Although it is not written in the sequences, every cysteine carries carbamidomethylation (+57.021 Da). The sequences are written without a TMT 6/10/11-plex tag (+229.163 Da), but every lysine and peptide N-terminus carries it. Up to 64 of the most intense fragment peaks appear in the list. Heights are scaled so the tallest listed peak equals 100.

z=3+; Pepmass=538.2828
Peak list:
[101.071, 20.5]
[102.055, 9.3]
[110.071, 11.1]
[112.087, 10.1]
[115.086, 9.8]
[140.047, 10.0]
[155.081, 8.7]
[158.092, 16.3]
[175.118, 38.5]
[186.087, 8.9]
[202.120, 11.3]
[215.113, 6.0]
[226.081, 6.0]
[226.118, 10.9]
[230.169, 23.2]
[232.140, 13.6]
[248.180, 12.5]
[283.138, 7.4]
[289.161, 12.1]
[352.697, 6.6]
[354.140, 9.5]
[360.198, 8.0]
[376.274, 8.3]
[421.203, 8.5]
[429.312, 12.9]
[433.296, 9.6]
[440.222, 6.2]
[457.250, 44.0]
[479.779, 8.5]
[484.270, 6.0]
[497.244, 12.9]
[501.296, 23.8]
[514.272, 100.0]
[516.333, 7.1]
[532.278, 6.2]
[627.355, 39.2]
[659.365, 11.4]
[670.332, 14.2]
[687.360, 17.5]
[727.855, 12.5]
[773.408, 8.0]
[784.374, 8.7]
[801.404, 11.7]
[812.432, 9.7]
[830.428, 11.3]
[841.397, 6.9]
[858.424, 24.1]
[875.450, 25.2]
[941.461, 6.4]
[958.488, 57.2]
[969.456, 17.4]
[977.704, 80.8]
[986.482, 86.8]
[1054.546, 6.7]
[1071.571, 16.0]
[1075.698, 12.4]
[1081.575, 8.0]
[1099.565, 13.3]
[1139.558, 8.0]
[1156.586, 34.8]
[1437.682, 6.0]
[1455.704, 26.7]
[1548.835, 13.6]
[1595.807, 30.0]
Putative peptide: RDGENGQIGPQGR
Match confidence: confident
Also possible: none in contention
Modifications: only the fixed ones
Calculated monoisotopic mass: 1611.8280 Da
Mass error: -0.9 ppm
Explained intensity: 68%
Cleavages seen: 10 of 12
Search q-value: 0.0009
Protein: Fibrillar collagen NC1 domain-containing protein (NEMVEDRAFT_v1g205652, A7S288)
Protein positions: 510-522
Observed mass: 1611.827 Da
Termini: one end was not made by the enzyme
Residues the ladder does not order: R1-D2, G3-E4
Peak annotations:
Q immonium: 101.071
E immonium: 102.055
R-NH3 immonium: 112.087
internal GP: 155.081
y1-NH3: 158.092
y1: 175.118
internal GQ: 186.087
y2-NH3: 215.113
internal PQ: 226.118
cleaved tag: 230.169
y2: 232.140
internal GPQ: 283.138
y3: 360.198
b6-NH3++: 421.203
y4-NH3: 440.222
y4: 457.250
b2-NH3: 484.270
y5-NH3: 497.244
b2: 501.296
y5: 514.272
precursor-H2O+++: 532.278
y6: 627.355
a4: 659.365
b4-NH3: 670.332
b4: 687.360
a5: 773.408
b5-NH3: 784.374
b5: 801.404
y8: 812.432
a6: 830.428
b6-NH3: 841.397
b6: 858.424
a7: 958.488
b7-NH3: 969.456
b7: 986.482
a8: 1071.571
b8: 1099.565
b9-NH3: 1139.558
b9: 1156.586

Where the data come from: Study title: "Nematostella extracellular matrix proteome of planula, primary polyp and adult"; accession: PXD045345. The specimen is from Nematostella vectensis. Protease: trypsin. Spectra were acquired on Q Exactive.